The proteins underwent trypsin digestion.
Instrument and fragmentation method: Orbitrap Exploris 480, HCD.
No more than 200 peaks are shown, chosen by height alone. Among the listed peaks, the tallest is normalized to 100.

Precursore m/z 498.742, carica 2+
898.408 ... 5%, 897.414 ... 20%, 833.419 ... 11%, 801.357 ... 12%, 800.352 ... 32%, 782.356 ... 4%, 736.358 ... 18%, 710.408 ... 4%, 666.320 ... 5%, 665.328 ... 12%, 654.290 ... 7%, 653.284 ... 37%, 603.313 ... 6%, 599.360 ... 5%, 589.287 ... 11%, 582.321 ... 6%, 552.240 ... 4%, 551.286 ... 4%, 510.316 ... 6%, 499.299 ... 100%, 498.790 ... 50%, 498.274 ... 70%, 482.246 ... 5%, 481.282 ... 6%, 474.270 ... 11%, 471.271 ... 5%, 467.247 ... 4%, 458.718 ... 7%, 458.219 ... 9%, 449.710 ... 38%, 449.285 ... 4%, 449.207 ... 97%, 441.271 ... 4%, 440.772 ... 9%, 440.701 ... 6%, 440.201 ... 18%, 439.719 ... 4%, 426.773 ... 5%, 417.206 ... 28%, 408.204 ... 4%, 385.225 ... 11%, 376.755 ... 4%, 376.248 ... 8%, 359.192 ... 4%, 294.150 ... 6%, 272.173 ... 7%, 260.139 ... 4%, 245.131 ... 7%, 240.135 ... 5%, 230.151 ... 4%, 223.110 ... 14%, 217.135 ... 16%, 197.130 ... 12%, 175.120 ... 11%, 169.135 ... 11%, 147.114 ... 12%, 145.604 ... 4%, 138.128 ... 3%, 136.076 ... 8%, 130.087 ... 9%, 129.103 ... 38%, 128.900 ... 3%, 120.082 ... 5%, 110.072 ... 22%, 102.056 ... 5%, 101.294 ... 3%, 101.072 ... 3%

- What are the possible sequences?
  1. VPFTEEM[+15.9949]K, probability 0.99

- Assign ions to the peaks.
  Imm-E at 102.056 | Imm-F at 120.082 | y(1)-H2O at 129.103 | y(1)-NH3 at 130.087 | y(1) at 147.114 | a(2) at 169.135 | b(2) at 197.130 | int. PF-CO at 217.135 | y(2)-CH4SO at 230.151 | int. PF at 245.131 | y(2) at 294.150 | y(3)-CH4SO at 359.192 | y(7)-CH4SO^2+ at 417.206 | y(7)-H2O^2+ at 440.201 | y(7)-H2O^2+ 13C at 440.701 | y(7)^2+ at 449.207 | y(7)^2+ 13C at 449.710 | y(4) at 552.240 | y(5)-CH4SO at 589.287 | y(5) at 653.284 | y(5) 13C at 654.290 | y(6)-CH4SO at 736.358 | y(6)-H2O at 782.356 | y(6) at 800.352 | y(6) 13C at 801.357 | y(7) at 897.414